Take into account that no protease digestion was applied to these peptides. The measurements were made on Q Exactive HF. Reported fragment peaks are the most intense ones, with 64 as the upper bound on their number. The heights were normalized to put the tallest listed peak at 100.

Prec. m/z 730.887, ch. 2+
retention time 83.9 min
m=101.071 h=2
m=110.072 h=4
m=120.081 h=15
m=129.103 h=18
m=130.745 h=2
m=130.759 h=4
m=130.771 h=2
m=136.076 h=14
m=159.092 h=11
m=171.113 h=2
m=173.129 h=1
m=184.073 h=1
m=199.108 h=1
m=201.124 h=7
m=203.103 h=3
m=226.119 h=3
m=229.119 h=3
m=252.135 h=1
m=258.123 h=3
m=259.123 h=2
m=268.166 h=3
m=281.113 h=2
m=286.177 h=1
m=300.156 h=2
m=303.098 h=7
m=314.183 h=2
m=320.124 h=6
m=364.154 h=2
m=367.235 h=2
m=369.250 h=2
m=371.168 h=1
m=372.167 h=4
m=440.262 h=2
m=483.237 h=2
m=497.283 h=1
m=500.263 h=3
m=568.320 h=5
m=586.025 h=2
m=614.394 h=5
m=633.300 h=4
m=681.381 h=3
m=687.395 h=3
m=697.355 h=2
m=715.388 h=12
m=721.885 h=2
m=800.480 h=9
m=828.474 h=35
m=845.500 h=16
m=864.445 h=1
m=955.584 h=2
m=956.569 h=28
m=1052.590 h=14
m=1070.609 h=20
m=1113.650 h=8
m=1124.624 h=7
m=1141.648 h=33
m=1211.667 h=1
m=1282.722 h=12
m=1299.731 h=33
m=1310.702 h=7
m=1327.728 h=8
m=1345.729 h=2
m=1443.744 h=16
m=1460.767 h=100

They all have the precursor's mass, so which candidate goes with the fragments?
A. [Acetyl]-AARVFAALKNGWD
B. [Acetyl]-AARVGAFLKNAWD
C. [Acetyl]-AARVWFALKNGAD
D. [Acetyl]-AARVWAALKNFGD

B, which is [Acetyl]-AARVGAFLKNAWD.

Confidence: 0.99
Assignments: y2+ = 320.124; y5+ = 633.300; b4+ = 440.262; b5+ = 497.283; b6+ = 568.320; b7+ = 715.388; b8+ = 828.474; b9+ = 956.569; b10+ = 1070.609; b11+ = 1141.648; b12+ = 1327.728; b11-NH3+ = 1124.624; b12-NH3+ = 1310.702; a7+ = 687.395; a8+ = 800.480; a11+ = 1113.650; a12+ = 1299.731; prec-H2O++ = 721.885; prec+ = 1460.767; int(KNA) = 314.183; int(NAW) = 372.167; int(KNAW) = 500.263; imm(F) = 120.081; imm(W) = 159.092